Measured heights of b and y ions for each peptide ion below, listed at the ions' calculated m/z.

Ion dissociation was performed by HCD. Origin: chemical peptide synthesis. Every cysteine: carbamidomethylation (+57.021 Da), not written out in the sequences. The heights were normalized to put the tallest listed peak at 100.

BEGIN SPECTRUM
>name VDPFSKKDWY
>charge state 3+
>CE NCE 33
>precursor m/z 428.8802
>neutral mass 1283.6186
#m/z (Th),Intensity,Annotation
182.081,47,y1+
215.103,33,b2+
368.160,10,y2+
413.708,3,y6++
487.243,26,y7++
535.769,100,y8++
593.282,16,y9++
611.282,31,y4+
739.377,18,y5+
826.409,67,y6+
973.478,38,y7+
END SPECTRUM

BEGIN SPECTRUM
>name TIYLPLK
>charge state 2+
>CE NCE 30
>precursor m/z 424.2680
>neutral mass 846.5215
#m/z (Th),Intensity,Annotation
147.113,9,y1+
215.139,25,b2+
260.197,3,y2+
357.250,90,y3+
373.744,3,y6++
378.202,3,b3+
470.334,13,y4+
588.339,1,b5+
633.397,100,y5+
746.481,6,y6+
END SPECTRUM

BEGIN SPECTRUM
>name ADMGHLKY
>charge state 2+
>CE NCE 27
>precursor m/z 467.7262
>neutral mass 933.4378
#m/z (Th),Intensity,Annotation
182.081,73,y1+
187.071,56,b2+
280.663,11,y4++
309.174,11,y5++
310.176,34,y2+
318.112,3,b3+
374.694,100,y6++
375.133,2,b4+
377.189,8,b7++
423.260,20,y3+
432.208,61,y7++
512.192,30,b5+
560.319,20,y4+
617.341,75,y5+
625.276,44,b6+
748.381,78,y6+
753.371,33,b7+
863.408,45,y7+
END SPECTRUM

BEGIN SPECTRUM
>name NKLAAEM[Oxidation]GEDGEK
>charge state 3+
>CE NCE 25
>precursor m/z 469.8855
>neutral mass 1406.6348
#m/z (Th),Intensity,Annotation
147.113,6,y1+
243.145,12,b2+
249.655,2,b5++
314.177,8,b6++
317.638,1,y6++
333.177,11,y3+
356.229,9,b3+
387.694,7,b7++
391.155,30,y7++
427.266,24,b4+
448.204,22,y4+
455.677,5,y8++
491.195,13,y9++
498.303,24,b5+
526.714,4,y10++
577.246,11,y5+
583.256,4,y11++
627.346,34,b6+
634.268,100,y6+
647.303,10,y12++
774.381,2,b7+
781.303,27,y7+
831.403,1,b8+
910.346,4,y8+
981.383,2,y9+
1052.420,2,y10+
END SPECTRUM

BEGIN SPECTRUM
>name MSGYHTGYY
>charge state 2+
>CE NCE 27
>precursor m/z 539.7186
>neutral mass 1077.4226
#m/z (Th),Intensity,Annotation
182.081,57,y1+
219.080,27,b2+
276.101,1,b3+
339.139,1,b6++
345.145,10,y2+
367.650,2,b7++
402.166,1,y3+
402.172,1,y6++
430.682,1,y7++
439.165,1,b4+
449.182,2,b8++
474.198,2,y8++
503.214,3,y4+
576.224,6,b5+
640.273,15,y5+
677.271,4,b6+
734.293,12,b7+
803.336,5,y6+
860.357,48,y7+
897.356,31,b8+
947.389,100,y8+
END SPECTRUM

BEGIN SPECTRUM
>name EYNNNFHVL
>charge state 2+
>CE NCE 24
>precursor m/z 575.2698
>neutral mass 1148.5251
#m/z (Th),Intensity,Annotation
132.102,21,y1+
231.170,18,y2+
293.113,25,b2+
368.229,51,y3+
372.195,3,y6++
407.156,5,b3+
429.217,35,y7++
460.188,6,b7++
509.723,7,b8++
510.749,17,y8++
515.298,65,y4+
521.199,3,b4+
629.341,70,y5+
635.242,3,b5+
743.383,55,y6+
782.310,3,b6+
857.426,100,y7+
919.369,7,b7+
1020.490,4,y8+
END SPECTRUM

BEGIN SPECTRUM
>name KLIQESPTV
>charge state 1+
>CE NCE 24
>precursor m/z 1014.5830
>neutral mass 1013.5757
#m/z (Th),Intensity,Annotation
316.187,6,y3+
403.219,5,y4+
483.329,6,b4+
612.372,33,b5+
660.320,12,y6+
699.404,100,b6+
773.404,8,y7+
796.456,5,b7+
886.488,4,y8+
897.504,17,b8+
END SPECTRUM

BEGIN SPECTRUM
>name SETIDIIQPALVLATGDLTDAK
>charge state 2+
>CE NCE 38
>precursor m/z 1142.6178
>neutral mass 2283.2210
#m/z (Th),Intensity,Annotation
147.113,18,y1+
217.082,93,b2+
218.150,25,y2+
318.130,92,b3+
431.214,27,b4+
434.225,41,y4+
546.241,100,b5+
547.309,29,y5+
659.325,33,b6+
719.357,49,y7+
820.405,41,y8+
891.442,37,y9+
1004.526,56,y10+
1103.594,29,y11+
1384.768,72,y14+
END SPECTRUM

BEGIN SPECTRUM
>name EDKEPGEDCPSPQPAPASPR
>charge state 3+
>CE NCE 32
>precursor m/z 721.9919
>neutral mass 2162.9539
#m/z (Th),Intensity,Annotation
175.119,1,y1+
245.077,1,b2+
264.150,13,y5++
272.172,3,y2+
348.195,6,y7++
359.204,2,y3+
373.172,4,b3+
412.225,1,y8++
430.241,2,y4+
460.751,12,y9++
502.214,12,b4+
527.294,34,y5+
530.698,1,b9++
552.793,2,y11++
598.331,5,y6+
622.740,2,b11++
632.809,1,y12++
656.289,1,b6+
695.383,100,y7+
735.296,2,b13++
785.331,2,b7+
823.442,4,y8+
831.881,3,y16++
900.358,4,b8+
920.495,32,y9+
1007.527,3,y10+
1060.389,7,b9+
1104.580,4,y11+
1244.474,8,b11+
1469.585,2,b13+
END SPECTRUM

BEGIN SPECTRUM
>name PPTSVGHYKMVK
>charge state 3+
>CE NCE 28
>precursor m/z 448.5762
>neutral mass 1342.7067
#m/z (Th),Intensity,Annotation
147.113,19,y1+
195.113,2,b2+
246.181,5,y2+
296.160,1,b3+
334.694,3,y5++
338.674,11,b7++
377.222,6,y3+
383.193,2,b4+
403.223,5,y6++
420.206,2,b8++
431.734,4,y7++
481.268,3,y8++
482.261,1,b5+
484.253,8,b9++
505.317,7,y4+
524.784,13,y9++
539.282,7,b6+
549.774,14,b10++
575.308,23,y10++
599.308,15,b11++
623.834,100,y11++
668.380,15,y5+
676.341,7,b7+
805.439,3,y6+
839.405,1,b8+
862.460,9,y7+
961.529,3,y8+
967.500,1,b9+
1048.561,5,y9+
1149.609,2,y10+
END SPECTRUM

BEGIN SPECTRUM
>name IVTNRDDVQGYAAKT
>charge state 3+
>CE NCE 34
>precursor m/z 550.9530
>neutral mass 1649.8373
#m/z (Th),Intensity,Annotation
120.066,7,y1+
213.160,66,b2+
248.160,70,y2+
277.153,4,y5++
314.207,2,b3+
319.198,31,y3+
369.693,1,y7++
390.235,29,y4+
407.706,5,b7++
457.241,1,b8++
549.781,2,b10++
553.298,9,y5+
610.320,39,y6+
669.326,18,y12++
699.378,2,b6+
719.850,100,y13++
738.378,13,y7+
769.384,34,y14++
814.405,73,b7+
837.446,5,y8+
913.474,26,b8+
952.473,3,y9+
1041.532,4,b9+
1067.500,2,y10+
1098.554,10,b10+
END SPECTRUM